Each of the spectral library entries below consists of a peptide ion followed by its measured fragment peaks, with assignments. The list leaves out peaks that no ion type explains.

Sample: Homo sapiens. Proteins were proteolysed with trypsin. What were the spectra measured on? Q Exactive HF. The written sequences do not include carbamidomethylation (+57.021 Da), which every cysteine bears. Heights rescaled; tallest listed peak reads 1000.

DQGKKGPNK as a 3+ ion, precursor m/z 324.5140
129.10,"1000" [y1-H2O]
130.09,"201" [y1-NH3]
147.11,"305" [y1]
364.72,"183" [y7 2+]
420.24,"403" [y8-NH3 2+]
596.30,"120" [b6-H2O]
671.41,"80" [y6]
693.36,"34" [b7-H2O]
711.37,"35" [b7]
728.43,"154" [y7]
ID confidence: very high

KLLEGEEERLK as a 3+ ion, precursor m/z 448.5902
112.09,"86" [imm. R-NH3]
129.10,"1000" [y1-H2O]
130.09,"192" [y1-NH3]
147.11,"258" [y1]
208.65,"57" [y3 2+]
225.16,"76" [b2-NH3]
242.19,"63" [b2]
416.30,"106" [y3]
430.73,"101" [y7 2+]
442.91,"128" [p-NH3 3+]
486.24,"103" [y8-H2O 2+]
495.25,"79" [y8 2+]
542.79,"60" [b9 2+]
545.34,"163" [y4]
551.79,"138" [y9 2+]
608.34,"74" [y10 2+]
674.39,"218" [y5]
843.42,"68" [y7-NH3]
860.45,"356" [y7]
989.49,"299" [y8]
ID confidence: very high

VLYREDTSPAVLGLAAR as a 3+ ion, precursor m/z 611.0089
136.08,"324" [imm. Y]
175.12,"463" [y1]
185.17,"224" [a2]
213.16,"112" [b2]
268.17,"94" [int. PAV]
430.28,"97" [y4]
487.30,"1000" [y5]
600.39,"689" [y6]
699.46,"271" [y7]
770.49,"163" [y8]
776.39,"172" [b6]
809.93,"104" [y15 2+]
867.55,"167" [y9]
877.44,"95" [b7]
936.48,"135" [a8]
946.47,"287" [b8-H2O]
964.48,"433" [b8]
1104.57,"134" [a10]
1132.57,"466" [b10]
1203.64,"144" [a11]
1231.64,"170" [b11]
ID confidence: very high

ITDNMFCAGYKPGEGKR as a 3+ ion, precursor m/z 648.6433
120.08,"297" [imm. F]
136.08,"823" [imm. Y]
175.12,"1000" [y1]
187.14,"559" [a2]
197.13,"177" [b2-H2O]
215.14,"387" [b2]
226.08,"182" [int. GEG-H2O]
244.09,"393" [int. GEG]
611.81,"267" [y11 2+]
643.36,"950" [y6]
685.34,"433" [y12 2+]
750.86,"194" [y13 2+]
807.88,"152" [y14 2+]
808.38,"195" [y14 2+ iso1]
865.40,"298" [y15 2+]
907.42,"225" [y16-NH3 2+]
915.92,"308" [y16 2+]
916.42,"431" [y16 2+ iso1]
991.54,"418" [y9]
1062.57,"403" [y10]
1222.60,"301" [y11]
1369.66,"163" [y12]
ID confidence: very high